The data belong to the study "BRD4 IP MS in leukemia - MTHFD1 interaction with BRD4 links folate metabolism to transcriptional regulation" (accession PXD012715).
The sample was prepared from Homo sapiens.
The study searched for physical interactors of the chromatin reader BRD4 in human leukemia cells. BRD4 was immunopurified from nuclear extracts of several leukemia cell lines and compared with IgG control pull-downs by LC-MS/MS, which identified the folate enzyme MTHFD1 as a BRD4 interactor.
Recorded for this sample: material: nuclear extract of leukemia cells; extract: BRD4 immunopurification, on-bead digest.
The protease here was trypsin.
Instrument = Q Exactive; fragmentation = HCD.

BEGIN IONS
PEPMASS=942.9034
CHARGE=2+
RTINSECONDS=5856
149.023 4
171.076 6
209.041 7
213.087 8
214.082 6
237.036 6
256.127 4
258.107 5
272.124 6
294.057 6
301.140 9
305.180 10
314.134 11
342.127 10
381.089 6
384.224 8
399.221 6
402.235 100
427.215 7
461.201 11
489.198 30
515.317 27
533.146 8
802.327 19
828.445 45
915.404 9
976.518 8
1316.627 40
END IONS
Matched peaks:
ion	m/z
a2	209.041
internal-PD	213.087
b2	237.036
internal-PGT	256.127
b3	294.057
y3	305.180
internal-TPD	314.134
internal-PDE	342.127
b4	381.089
y4-H2O	384.224
y4	402.235
internal-PTDI	427.215
internal-FPTD	461.201
internal-PDEF	489.198
y5	515.317
y8	828.445
y12	1316.627
Peptide: SC[+45.9877]GSSTPDEFPTDIPGTK
Match confidence: 90%
Other possibilities: none in contention
Formula: C78H121N19O31S2 | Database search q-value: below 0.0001 | Protein match: Eukaryotic translation initiation factor 2 subunit 3 (EIF2S3, P41091) | Protein's organism: Homo sapiens | Order taken from the database: S1-C2, S5-T6, P7-F10, P11-D13, G16-K18